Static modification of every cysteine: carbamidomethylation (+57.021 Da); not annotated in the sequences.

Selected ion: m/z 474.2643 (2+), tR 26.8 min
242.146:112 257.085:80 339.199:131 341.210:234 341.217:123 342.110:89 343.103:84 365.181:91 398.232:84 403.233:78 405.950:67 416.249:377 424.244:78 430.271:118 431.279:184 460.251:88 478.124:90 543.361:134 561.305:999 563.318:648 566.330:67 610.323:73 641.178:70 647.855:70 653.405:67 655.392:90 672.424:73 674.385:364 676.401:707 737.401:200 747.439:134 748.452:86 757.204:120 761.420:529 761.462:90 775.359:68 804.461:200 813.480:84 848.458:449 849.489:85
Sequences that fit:
1. VSSLPVSMK (confident, 99%)
Mods: none
Theoretical neutral mass: 946.5158 Da
Share of listed intensity explained: 32%
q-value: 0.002
From protein: Aconitate hydratase (acnA, A0A0H3CE29)
Location: 36-44
Species: Caulobacter vibrioides
Peak identities:
| m/z | ion |
|---|---|
| 365.181 | y3 |
| 561.305 | y5 |
| 674.385 | y6 |
| 761.420 | y7 |
| 848.458 | y8 |

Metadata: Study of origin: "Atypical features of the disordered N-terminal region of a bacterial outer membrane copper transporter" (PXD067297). Sample organism: Caulobacter vibrioides NA1000. The proteins were cleaved with trypsin. Instrument used: timsTOF Pro.